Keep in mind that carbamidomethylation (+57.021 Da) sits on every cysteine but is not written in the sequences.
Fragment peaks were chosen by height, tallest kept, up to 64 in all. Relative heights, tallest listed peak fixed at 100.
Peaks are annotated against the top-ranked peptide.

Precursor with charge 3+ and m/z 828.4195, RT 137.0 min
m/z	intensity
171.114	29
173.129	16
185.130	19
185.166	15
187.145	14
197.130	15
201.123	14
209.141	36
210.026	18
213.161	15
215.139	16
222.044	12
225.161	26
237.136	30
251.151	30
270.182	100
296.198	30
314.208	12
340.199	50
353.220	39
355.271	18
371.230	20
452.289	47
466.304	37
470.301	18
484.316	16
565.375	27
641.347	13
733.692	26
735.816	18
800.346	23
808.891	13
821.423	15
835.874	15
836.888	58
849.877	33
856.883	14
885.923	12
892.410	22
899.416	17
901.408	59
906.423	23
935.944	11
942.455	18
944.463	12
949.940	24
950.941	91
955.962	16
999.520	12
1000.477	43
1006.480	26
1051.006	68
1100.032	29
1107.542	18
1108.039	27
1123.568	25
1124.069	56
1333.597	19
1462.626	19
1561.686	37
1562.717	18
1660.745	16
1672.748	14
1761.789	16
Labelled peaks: 340.199 y3 +HIA | 641.347 y6 +VAM | 836.888 y16^2+ | 901.408 y17^2+ +E | 950.941 y18^2+ +V | 1000.477 y19^2+ +V | 1051.006 y20^2+ +T | 1107.542 y21^2+ +L | 171.114 b2 +IG | 270.182 b3 +V | 484.316 b5 +LT | 185.130 y2-H2O | 892.410 y17-H2O^2+ | 466.304 b5-H2O | 565.375 b6-H2O | 296.198 VLT-H2O internal | 314.208 VLT internal | 371.230 GVLT internal | 1108.039 y21^2+ iso1
Proposed peptide: IGVLTVVEGSTDEEAARDVAMHIA
Probability correct: 90%
PTMs: none
Explained intensity: 44%
Bonds covered: 9 of 23
Source protein: Elongation factor Ts (tsf, P64054)
Termini: one end was not made by the enzyme
Order not fixed by the main ion series: I1-G2, G9-D18, V19-M21, H22-A24

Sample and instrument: The biological material was derived from Staphylococcus aureus. Sample details: material: cytoplasmic proteins; method: label-free nanoLC-MS/MS. The sample was digested using trypsin.